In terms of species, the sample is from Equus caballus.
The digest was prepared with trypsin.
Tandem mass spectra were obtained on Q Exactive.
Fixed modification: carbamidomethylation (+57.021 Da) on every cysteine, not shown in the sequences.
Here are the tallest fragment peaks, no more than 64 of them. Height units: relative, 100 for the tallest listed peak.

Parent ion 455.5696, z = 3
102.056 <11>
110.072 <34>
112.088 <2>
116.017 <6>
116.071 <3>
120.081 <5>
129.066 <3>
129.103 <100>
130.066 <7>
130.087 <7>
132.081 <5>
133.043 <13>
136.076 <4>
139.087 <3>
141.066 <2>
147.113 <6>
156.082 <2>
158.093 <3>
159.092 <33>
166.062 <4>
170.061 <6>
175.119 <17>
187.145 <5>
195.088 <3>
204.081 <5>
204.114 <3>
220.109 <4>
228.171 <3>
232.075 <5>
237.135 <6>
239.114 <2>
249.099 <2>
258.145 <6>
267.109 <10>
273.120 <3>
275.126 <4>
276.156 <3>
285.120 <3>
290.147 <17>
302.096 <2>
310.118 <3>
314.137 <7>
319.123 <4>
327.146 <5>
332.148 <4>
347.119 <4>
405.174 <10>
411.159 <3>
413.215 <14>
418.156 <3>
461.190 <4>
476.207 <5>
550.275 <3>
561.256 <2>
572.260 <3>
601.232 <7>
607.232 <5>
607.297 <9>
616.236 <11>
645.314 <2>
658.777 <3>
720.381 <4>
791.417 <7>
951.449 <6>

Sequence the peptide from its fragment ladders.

The 3+ precursor at m/z 455.5696 corresponds to a neutral mass of 1363.687 Da.

y-ion ladder, read starting at the C-terminus, from H2O plus a proton (19.018):
y1 147.113: +128.095 = K
y2 276.156: +129.043 = E
y3 413.215: +137.059 = H
y4 550.275: +137.060 = H
y5 607.297: +57.022 = G
y6 720.381: +113.084 = L/I
y7 791.417: +71.036 = A
y8 951.449: +160.032 = C(+57.02)
Last y ion to whole peptide (MH+): 413.25 = a gap that this step does not resolve

b-ion series, N-terminus onward, starting at 1.007 (a proton):
b2 228.171: +227.164 = a gap that fits K + V (order open)
b ion 645.314: +417.143 = a gap that this step does not resolve

Across the two ladders, b 228.171 to the complement of y 951.449: 186.08 = W

Combined: <227.164>WCALGHHEK. These steps give only the mass of each gap. Any L could be I.

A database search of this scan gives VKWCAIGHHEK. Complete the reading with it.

Gap 227.164 -> VK (227.163)
Whole peptide: calculated 1363.682 Da, measured 1363.687.

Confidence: very high
Ion assignments: 102.056 [E immonium]; 110.072 [H immonium]; 129.103 [y1-H2O]; 130.087 [y1-NH3]; 133.043 [C(cam) immonium]; 147.113 [y1]; 159.092 [W immonium]; 228.171 [b2]; 258.145 [y2-H2O]; 276.156 [y2]; 332.148 [int(GHH)]; 413.215 [y3]; 418.156 [int(WCA)]; 461.190 [int(GHHE)]; 550.275 [y4]; 607.297 [y5]; 645.314 [b5]; 720.381 [y6]; 791.417 [y7]; 951.449 [y8]